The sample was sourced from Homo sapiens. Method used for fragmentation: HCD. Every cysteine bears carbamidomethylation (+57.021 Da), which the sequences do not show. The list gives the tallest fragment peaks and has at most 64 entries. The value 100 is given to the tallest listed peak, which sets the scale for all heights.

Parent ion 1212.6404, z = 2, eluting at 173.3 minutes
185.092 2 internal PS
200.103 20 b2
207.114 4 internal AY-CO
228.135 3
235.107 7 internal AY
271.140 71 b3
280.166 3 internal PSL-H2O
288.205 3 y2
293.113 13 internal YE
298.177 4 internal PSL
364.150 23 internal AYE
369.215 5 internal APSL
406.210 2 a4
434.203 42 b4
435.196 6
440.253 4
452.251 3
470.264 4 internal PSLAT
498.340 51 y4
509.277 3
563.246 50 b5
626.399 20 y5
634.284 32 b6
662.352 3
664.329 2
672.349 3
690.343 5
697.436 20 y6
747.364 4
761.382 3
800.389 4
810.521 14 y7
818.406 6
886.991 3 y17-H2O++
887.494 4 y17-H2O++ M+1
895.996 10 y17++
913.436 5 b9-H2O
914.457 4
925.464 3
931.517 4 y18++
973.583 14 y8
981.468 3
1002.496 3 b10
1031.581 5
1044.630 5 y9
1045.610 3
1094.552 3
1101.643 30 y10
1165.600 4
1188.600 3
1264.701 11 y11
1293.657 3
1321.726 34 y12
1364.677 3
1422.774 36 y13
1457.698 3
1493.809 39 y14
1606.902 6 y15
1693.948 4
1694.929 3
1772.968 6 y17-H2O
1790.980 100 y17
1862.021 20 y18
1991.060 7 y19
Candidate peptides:
1. [Carbamyl]-GVAYEAPSLATGYGAYLAQPLLR | 0.99
Mods: carbamylation on the N-terminus
Error: +7.3 ppm
Explained intensity: 89%
Cleavages seen: 18 of 22
From protein: Proteasome subunit beta type-4 (PSMB4, P28070)
Residues: 174-196
Order not shown by the fragments: G1-V2, P7-S8, P20-L21, L22-R23